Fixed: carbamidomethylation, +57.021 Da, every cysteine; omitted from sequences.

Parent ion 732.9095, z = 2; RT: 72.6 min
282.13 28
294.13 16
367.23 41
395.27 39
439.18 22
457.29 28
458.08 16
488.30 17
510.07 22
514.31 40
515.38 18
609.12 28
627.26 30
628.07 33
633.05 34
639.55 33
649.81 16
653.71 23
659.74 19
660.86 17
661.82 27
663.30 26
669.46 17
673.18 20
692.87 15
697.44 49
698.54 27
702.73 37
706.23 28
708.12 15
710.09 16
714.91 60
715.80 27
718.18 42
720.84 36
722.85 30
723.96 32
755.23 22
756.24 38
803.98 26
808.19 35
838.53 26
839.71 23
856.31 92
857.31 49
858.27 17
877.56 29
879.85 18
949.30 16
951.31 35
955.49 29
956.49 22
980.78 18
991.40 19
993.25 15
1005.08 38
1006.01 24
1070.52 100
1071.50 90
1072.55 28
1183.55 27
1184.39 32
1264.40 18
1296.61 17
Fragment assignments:
b3 282.13
y2 294.13
a4 367.23
b4 395.27
y3-H2O 439.18
y3 457.29
b5 510.07
y4 514.31
y4 13C 515.38
y5 627.26
y12++ 697.44
prec-H2O++ 723.96
y6 755.23
b8 838.53
y7 856.31
y7 13C 857.31
b9 951.31
y8 955.49
y8 13C 956.49
b10-NH3 991.40
y9 1070.52
y10 1183.55
y11 1296.61
Sequence: APLIDVTQLGYFK
Probability: 0.99
Runners-up: n/a
Monoisotopic mass: 1463.8024 Da; Mass error: +1.4 ppm; Matched intensity: 42%; Bond coverage: 11 of 12; Neutral mass: 1463.804 Da; Residues whose order the peaks leave open: F12-K13

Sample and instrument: The digesting enzyme was trypsin. How were the ions fragmented? By CID. Low-resolution MS/MS; allow 0.5 m/z on fragment masses.